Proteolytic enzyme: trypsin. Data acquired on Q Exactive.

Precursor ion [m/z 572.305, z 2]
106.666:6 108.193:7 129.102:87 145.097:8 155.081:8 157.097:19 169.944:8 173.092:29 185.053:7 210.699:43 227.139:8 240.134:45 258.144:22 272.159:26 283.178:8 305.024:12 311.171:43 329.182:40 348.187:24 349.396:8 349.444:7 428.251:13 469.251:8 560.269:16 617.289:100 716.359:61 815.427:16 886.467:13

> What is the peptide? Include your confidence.
GVTAVVGPN[+0.9840]GSGK (98%)

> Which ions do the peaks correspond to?
- y7, 617.289
- a2, 129.102
- y8, 716.359
- b3-H2O, 240.134
- b4-H2O, 311.171
- b4, 329.182
- internal TA, 173.092
- internal VTA, 272.159
- y4, 348.187
- b3, 258.144
- b2, 157.097
- y6, 560.269
- y9, 815.427
- y10, 886.467
- b5, 428.251
- internal TA-CO, 145.097
- internal GP, 155.081